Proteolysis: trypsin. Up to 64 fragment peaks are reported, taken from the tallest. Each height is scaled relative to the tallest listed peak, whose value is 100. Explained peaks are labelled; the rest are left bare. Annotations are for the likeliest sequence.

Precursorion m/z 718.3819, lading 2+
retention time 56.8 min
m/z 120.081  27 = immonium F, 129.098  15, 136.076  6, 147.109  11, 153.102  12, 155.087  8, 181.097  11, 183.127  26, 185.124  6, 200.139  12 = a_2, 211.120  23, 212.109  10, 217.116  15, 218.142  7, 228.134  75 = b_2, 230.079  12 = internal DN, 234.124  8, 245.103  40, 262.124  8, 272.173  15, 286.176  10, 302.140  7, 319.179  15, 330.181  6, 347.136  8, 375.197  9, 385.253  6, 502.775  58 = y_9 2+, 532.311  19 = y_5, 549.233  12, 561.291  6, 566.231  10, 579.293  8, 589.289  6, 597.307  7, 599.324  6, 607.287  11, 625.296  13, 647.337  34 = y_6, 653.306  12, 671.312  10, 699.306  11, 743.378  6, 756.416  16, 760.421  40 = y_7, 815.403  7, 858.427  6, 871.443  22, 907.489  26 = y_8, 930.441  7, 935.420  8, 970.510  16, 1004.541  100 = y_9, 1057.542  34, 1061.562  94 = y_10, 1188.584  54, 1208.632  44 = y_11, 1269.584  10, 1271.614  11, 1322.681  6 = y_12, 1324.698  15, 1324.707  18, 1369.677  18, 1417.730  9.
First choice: LNFGPFLDNVTAK (confidence 0.99)
Mods: none
Mass error: -1.0 ppm
Explained intensity: 46%
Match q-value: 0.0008
Precursor neutral mass: 1434.749 Da